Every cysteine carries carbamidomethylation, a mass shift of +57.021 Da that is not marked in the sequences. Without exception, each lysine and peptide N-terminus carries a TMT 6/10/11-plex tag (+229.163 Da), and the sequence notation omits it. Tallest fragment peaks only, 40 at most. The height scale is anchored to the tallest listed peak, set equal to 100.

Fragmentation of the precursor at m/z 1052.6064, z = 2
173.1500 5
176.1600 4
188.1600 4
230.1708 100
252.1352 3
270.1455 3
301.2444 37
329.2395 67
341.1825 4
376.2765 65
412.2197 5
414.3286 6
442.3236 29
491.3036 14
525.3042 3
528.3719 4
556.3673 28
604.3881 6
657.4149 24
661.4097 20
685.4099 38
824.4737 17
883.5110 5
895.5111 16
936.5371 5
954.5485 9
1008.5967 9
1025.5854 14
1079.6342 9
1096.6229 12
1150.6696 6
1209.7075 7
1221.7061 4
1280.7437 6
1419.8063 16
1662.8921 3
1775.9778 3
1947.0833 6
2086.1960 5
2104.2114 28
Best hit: VINEPTAAALAYGLDK
Probability correct: 0.99
PTMs: only the fixed ones
Error: +0.0 ppm
Cleavages seen: 14 of 15
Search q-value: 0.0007
Organism: Homo sapiens
Stretches of unproven order: P5-T6
Assignments: 230.1708 cleaved tag, 329.2395 b1, 376.2765 y1, 685.4099 b4, 301.2444 a1, 442.3236 b2, 2104.2114 precursor, 556.3673 b3, 657.4149 a4, 661.4097 y4, 824.4737 y5, 1419.8063 y12, 895.5111 y6, 1025.5854 b8, 491.3036 y2, 1096.6229 b9, 1008.5967 y7, 1079.6342 y8, 954.5485 b7, 1209.7075 b10, 1150.6696 y9, 1280.7437 b11, 414.3286 a2, 604.3881 y3, 412.2197 int. PTAAA, 883.5110 b6, 936.5371 b7-H2O, 341.1825 int. PTAA, 528.3719 a3, 1221.7061 y10, 1662.8921 y14, 252.1352 int. PTA-H2O, 270.1455 int. PTA, 525.3042 int. PTAAAL, 1775.9778 y15

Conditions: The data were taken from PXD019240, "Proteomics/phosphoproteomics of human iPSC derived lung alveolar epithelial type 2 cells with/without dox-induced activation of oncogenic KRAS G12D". Species sampled: Homo sapiens. Conditions of this sample: strain: iPSC line with NKX2-1 GFP and SFTPC tdTomato reporters; material: iPSC-derived alveolar epithelial type 2 cells; genotype: doxycycline-inducible KRAS G12D in AAVS1; extract: whole proteome; tmt mix: doxycycline vs vehicle. The protease here was trypsin. Acquisition instrument: Q Exactive HF-X. Where isotope peaks gave a fragment's charge, it was converted to its singly charged m/z.